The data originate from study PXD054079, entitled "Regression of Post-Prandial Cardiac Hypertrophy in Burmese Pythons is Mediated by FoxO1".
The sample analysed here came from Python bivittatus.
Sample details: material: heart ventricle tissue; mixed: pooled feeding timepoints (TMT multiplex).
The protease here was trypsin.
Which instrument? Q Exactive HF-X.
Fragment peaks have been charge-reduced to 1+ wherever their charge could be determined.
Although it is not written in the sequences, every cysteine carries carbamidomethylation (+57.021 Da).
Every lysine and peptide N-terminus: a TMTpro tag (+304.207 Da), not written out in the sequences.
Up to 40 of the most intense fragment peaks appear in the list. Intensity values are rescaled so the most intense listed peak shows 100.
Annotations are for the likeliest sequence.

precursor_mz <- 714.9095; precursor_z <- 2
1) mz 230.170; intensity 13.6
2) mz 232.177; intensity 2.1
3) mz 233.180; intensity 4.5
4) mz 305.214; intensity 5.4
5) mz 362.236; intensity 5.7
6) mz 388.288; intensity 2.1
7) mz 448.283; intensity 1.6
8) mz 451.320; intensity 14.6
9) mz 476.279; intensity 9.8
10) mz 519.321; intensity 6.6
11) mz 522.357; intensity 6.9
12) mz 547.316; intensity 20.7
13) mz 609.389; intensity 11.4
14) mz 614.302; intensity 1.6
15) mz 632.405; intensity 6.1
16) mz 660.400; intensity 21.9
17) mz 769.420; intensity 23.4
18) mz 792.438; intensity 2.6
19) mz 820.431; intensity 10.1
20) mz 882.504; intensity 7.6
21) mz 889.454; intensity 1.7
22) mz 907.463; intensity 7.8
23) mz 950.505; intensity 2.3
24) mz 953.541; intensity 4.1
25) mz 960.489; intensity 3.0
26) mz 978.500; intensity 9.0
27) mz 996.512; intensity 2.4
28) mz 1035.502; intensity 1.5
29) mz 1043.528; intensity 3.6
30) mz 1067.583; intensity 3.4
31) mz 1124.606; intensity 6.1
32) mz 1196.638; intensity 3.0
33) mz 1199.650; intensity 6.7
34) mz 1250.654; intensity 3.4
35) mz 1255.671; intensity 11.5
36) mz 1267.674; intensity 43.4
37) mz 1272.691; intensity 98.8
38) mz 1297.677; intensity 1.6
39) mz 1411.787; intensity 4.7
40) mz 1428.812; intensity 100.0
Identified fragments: 305.21 cleaved tag; 362.24 b1; 448.28 a2; 451.32 y1; 476.28 b2; 519.32 a3; 522.36 y2; 547.32 b3; 609.39 y3; 632.41 a4; 660.40 b4; 769.42 y4; 792.44 a5; 820.43 b5; 882.50 y5; 889.45 b6-H2O; 907.46 b6; 950.51 a7; 953.54 y6; 960.49 b7-H2O; 978.50 b7; 1067.58 y7; 1428.81 precursor
Proposed peptide: GNAICSAK
Probability correct: 99%
Modified residues: only the fixed ones | Precursor error: -0.5 ppm | Matched intensity: 58% | Cleavages seen: 7 of 7 | Organism: Python bivittatus